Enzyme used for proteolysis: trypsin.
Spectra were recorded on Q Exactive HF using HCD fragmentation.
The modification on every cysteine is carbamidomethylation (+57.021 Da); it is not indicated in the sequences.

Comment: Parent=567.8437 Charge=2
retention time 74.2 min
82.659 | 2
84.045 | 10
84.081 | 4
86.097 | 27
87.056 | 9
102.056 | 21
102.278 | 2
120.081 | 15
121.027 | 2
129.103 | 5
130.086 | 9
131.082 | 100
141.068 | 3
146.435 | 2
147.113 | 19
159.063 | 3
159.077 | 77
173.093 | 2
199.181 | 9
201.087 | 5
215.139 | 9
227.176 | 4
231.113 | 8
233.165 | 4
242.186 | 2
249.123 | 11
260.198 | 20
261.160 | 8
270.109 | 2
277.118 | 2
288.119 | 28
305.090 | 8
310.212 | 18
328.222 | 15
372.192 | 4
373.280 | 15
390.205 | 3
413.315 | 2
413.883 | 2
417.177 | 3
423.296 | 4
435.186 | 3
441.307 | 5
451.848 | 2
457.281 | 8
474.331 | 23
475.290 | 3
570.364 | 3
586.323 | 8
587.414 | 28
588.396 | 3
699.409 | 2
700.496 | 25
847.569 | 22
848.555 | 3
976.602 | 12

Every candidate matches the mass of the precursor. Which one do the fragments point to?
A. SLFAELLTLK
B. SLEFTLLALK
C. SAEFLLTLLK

C = SAEFLLTLLK. b and y ions matched to peaks: 4 for A, 2 for B and 11 for C.

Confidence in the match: 99%
Assigned peaks: 131.082 a2+; 159.077 b2+; 288.119 b3+; 587.414 y5+; 86.097 Imm-L/I; 700.496 y6+; 474.331 y4+; 847.569 y7+; 102.056 Imm-E; 260.198 y2+; 147.113 y1+; 310.212 int. LLT-H2O; 120.081 Imm-F; 373.280 y3+; 328.222 int. LLT; 976.602 y8+; 249.123 int. EF-CO; 84.045 Imm-E-H2O; 215.139 int. LT; 130.086 y1-NH3+; 199.181 int. LL-CO; 261.160 int. FL; 441.307 int. LLTL; 129.103 y1-H2O+; 201.087 int. AE; 84.081 Imm-K-NH3; 233.165 int. FL-CO; 372.192 int. EFL-H2O; 227.176 int. LL; 435.186 b4+; 390.205 int. EFL; 417.177 b4-H2O+; 141.068 b2-H2O+; 475.290 int. FLLT; 277.118 int. EF; 270.109 b3-H2O+; 242.186 y2-H2O+; 173.093 int. AE-CO